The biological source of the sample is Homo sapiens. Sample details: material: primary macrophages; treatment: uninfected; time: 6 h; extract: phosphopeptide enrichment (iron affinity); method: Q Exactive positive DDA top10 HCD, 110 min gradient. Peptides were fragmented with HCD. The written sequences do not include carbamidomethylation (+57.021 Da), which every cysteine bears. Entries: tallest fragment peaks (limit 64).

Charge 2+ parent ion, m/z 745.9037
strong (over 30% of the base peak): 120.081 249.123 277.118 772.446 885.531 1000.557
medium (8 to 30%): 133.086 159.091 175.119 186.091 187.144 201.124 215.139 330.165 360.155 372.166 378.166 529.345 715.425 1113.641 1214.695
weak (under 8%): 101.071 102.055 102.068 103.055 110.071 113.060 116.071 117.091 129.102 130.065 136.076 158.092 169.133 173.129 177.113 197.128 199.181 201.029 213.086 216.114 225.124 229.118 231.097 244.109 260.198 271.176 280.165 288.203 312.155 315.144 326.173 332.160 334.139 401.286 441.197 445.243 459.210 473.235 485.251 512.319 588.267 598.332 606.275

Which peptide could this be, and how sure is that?
FETLDIGWQLLR
How sure: very high, 99%
Also possible: n/a

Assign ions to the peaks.
101.07: imm(Q)
102.06: imm(E)
120.08: imm(F)
158.09: y1-NH3+
159.09: imm(W)
175.12: y1+
187.14: internal-TL-CO
197.13: internal-TL-H2O
201.12: internal-LD-CO
213.09: internal-ET-H2O
215.14: internal-TL
216.11: internal-GW-CO
229.12: internal-LD
231.10: internal-ET
244.11: internal-GW
249.12: a2+
271.18: y2-NH3+
277.12: b2+
288.20: y2+
312.16: internal-TLD-H2O
315.14: internal-WQ
330.17: internal-TLD
360.16: b3-H2O+
372.17: internal-GWQ
378.17: b3+
401.29: y3+
459.21: internal-ETLD
473.24: b4-H2O+
485.25: internal-IGWQ
512.32: y4-NH3+
529.35: y4+
588.27: b5-H2O+
606.28: b5+
715.43: y5+
772.45: y6+
885.53: y7+
1000.56: y8+
1113.64: y9+
1214.70: y10+

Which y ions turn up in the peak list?
y1, y2, y3, y4, y5, y6, y7, y8, y9 and y10.